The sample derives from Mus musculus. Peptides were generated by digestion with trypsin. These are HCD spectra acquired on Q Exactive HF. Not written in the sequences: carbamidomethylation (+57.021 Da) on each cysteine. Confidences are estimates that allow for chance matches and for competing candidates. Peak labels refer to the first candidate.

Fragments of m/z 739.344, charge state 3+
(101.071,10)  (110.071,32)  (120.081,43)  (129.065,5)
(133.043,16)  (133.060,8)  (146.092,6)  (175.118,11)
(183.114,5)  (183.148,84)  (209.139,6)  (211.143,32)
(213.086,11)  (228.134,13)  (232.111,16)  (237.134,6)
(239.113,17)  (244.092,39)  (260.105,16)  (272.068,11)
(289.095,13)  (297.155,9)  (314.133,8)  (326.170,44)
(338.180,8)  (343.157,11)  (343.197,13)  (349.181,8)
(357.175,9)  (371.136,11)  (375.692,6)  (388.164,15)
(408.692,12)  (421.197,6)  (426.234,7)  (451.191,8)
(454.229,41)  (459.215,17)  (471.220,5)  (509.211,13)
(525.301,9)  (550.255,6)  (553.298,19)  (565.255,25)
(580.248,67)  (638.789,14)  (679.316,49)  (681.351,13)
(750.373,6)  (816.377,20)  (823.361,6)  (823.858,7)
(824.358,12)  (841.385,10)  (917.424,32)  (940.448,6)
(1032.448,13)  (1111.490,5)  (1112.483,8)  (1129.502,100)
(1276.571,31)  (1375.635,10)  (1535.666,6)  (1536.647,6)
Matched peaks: 101.071: imm(Q) | 110.071: imm(H) | 120.081: imm(F) | 133.043: imm(C(cam)) | 175.118: y1 | 183.148: a2 | 209.139: internal HV-CO | 211.143: b2 | 213.086: internal PD | 228.134: internal QV | 232.111: internal CV-CO | 237.134: internal HV | 239.113: internal TH | 244.092: internal DQ | 260.105: internal CV | 289.095: internal QC | 314.133: internal PDT | 326.170: b3 | 338.180: internal THV | 343.157: internal DQV | 349.181: y3 | 357.175: internal LDQ | 388.164: internal VQC | 408.692: y7²⁺ | 426.234: a4 | 451.191: internal PDTH | 454.229: b4 | 459.215: y8²⁺ | 471.220: internal DQVQ | 509.211: y4 | 525.301: a5 | 553.298: b5 | 565.255: y10²⁺ | 580.248: y5 | 638.789: y11²⁺ | 679.316: y6 | 681.351: b6 | 816.377: y7 | 823.858: y14-NH3²⁺ | 824.358: b7-NH3 | 841.385: b7 | 917.424: y8 | 940.448: b8 | 1032.448: y9 | 1111.490: y10-H2O | 1112.483: y10-NH3 | 1129.502: y10 | 1276.571: y11 | 1375.635: y12 | 1535.666: y13
First choice: PLDQVQCVFPDTHVACSSR 99%
Molecular formula: C93H146N28O31S2
Monoisotopic mass: 2215.0150 Da
Intensity explained: 91%
Backbone bonds with an ion: 16 of 18
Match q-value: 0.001
Measured neutral mass: 2215.010 Da